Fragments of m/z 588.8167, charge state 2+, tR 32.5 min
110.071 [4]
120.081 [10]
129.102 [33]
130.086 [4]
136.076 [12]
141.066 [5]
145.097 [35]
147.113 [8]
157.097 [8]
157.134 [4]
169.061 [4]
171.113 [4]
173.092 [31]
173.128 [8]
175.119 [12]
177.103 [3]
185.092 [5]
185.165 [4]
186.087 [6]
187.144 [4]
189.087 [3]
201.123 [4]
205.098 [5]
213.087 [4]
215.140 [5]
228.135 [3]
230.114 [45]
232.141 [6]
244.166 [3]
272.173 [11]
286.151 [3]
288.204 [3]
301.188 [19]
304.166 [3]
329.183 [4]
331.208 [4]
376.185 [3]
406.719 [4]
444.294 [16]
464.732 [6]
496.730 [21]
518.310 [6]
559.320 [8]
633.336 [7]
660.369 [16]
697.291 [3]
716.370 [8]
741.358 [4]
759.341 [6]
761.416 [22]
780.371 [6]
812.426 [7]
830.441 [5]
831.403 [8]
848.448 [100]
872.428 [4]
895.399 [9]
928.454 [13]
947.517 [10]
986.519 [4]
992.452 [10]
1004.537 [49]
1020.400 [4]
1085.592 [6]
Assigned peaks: 175.119 = y(1); 232.141 = y(2); 331.208 = y(3); 444.294 = y(4); 559.320 = y(5); 660.369 = y(6); 761.416 = y(7); 848.448 = y(8); 947.517 = y(9); 1004.537 = y(10); 173.092 = b(2); 230.114 = b(3); 329.183 = b(4); 830.441 = y(8)-H2O; 986.519 = y(10)-H2O; 145.097 = a(2); 301.188 = a(4); 129.102 = int(GV-CO); 157.097 = int(GV); 189.087 = int(ST); 228.135 = int(AGV)
Sequence: TAGVSTTN[Deamidated]LVGR (very high, 99%)
Calculated mass: 1175.6146 Da | Mass error: +3.6 ppm | Explained intensity: 62% | Backbone bonds with an ion: 10 of 11 | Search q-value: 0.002 | Stretches of unproven order: T1-A2

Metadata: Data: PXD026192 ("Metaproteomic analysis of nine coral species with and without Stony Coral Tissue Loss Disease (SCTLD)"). The sample: organism: Pseudodiploria clivosa; material: coral nubbin (tissue with skeleton). Proteins were digested with trypsin. Note that the instrument was Orbitrap Fusion Lumos.